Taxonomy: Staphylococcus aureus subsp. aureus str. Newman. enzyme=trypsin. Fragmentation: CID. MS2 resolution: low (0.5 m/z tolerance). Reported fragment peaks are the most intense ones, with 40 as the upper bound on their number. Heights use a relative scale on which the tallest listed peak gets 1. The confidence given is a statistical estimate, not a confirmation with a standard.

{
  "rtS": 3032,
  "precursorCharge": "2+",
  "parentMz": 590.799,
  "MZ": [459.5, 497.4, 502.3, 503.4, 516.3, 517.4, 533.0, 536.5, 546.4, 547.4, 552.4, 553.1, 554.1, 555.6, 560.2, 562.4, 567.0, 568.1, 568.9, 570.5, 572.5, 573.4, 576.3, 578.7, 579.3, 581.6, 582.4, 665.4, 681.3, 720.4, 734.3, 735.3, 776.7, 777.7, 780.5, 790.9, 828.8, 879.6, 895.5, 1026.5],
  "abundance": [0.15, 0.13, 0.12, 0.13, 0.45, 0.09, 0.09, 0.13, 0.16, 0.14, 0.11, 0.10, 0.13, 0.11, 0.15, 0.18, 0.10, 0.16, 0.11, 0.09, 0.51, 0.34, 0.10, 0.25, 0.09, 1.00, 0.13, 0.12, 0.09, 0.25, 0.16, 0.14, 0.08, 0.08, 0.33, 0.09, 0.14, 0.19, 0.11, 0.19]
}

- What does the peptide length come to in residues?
  Length: 10 residues.

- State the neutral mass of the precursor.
  In daltons, 1179.583, from (m/z − 1.00728) × 2.

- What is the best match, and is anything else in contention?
  GPFVDEHLMK(+8)
Estimated confidence: 99%
Other contenders: none in contention

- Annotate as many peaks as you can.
  precursor-18^2 = 581.6, b(5) = 516.3, y(6) = 780.5, y(8) or b(9) = 1026.5, y(7) = 879.6, y(9)^2 = 562.4, y(4) = 536.5, y(5) = 665.4, b(8) = 895.5, b(5) M+1 = 517.4